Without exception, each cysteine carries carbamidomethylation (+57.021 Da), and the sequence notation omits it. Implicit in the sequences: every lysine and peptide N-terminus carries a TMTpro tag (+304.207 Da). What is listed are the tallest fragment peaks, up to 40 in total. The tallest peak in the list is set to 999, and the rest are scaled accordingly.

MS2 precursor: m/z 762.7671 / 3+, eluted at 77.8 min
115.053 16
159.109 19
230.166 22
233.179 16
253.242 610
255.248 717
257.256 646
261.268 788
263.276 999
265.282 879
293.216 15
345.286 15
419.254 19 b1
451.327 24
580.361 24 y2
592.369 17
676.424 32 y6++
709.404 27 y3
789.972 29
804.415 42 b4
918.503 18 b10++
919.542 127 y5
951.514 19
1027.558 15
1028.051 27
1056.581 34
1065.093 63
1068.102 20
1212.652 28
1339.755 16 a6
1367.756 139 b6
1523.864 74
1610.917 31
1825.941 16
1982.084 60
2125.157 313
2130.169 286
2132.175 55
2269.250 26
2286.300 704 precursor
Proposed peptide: NQEQMKPLEEK
How sure: 90%
Could also be: none
PTMs: only the fixed ones; Elemental formula: C81[13C]21H171N19[15N]6O30S; Calculated monoisotopic mass: 2285.2871 Da; Precursor mass error: -3.3 ppm; Matched intensity: 16%; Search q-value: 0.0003; Precursor neutral mass: 2285.279 Da

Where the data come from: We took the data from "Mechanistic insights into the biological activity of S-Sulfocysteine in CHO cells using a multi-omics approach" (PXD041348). Species sampled: Cricetulus griseus. The study examines how S-sulfocysteine, a cysteine derivative used in feeds, is taken up and metabolized by antibody-producing CHO-K1 GS cells during a fed-batch process. Cells fed cysteine or S-sulfocysteine were sampled over culture days for metabolomics and TMT-based proteomics. These runs are high-pH fractions of one TMT-multiplexed day-10 proteome sample. Protein digestion was performed with trypsin. The instrument was timsTOF Pro.